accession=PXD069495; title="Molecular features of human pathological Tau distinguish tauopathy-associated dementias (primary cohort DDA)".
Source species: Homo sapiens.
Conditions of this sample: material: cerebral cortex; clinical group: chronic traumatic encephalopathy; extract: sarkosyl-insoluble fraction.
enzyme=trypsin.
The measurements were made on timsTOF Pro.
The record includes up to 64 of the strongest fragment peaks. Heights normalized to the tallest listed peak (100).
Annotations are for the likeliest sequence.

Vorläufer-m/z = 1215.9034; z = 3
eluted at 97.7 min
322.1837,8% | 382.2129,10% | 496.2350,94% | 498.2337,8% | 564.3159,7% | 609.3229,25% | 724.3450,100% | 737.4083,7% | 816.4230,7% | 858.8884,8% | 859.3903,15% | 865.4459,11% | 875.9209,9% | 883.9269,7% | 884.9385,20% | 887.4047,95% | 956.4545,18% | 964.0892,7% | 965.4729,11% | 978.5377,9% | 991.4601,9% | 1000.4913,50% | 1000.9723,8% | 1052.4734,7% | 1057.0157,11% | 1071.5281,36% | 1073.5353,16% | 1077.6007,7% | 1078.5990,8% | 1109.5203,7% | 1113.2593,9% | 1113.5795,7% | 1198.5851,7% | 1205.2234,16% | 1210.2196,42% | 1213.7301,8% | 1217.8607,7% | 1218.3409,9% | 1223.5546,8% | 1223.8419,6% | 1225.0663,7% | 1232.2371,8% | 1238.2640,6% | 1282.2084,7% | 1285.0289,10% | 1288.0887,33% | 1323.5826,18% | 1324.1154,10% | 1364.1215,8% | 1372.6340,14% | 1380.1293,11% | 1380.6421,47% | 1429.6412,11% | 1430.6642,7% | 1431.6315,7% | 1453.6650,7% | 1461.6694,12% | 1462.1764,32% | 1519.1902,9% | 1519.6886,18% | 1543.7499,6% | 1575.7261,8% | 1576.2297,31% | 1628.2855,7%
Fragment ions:
322.1837  y2
496.2350  y3
609.3229  y4
724.3450  y5
887.4047  y6
1000.4913  y7
1071.5281  y8
1429.6412  y11
858.8884  y13++
1285.0289  y20++
737.4083  b7
865.4459  b8
978.5377  b9
1077.6007  b10
883.9269  b16++
965.4729  b17++
1052.4734  b18++
1223.5546  b21++
1288.0887  b22++
1323.5826  b23++
1380.1293  b24++
1461.6694  b25++
1519.1902  b26++
1575.7261  b27++
382.2129  b4-H2O
956.4545  b17-H2O++
1210.2196  parent-NH3+++
859.3903  y13++ M+1
1078.5990  b10 M+1
1462.1764  b25++ M+1
1519.6886  b26++ M+1
1576.2297  b27++ M+1
First choice: NATLSIHQLVENTDETYC(+71.04)IDNEALYDIC(+71.04)FR, 0.99
Modified residues: propionamide on C18 and propionamide on C28; Elemental formula: C157H241N41O55S2; Monoisotopic mass: 3644.6763 Da; Error: +3.3 ppm; Matched intensity: 71%; Cleavages seen: 16 of 29; From protein: Tubulin beta-3 chain (TUBB3, Q13509); Taxon: Homo sapiens; Precursor neutral mass: 3644.688 Da; Cleavage: one end was not made by the enzyme; Order not shown by the fragments: N1-H7, E11-T16, D20-N21, F29-R30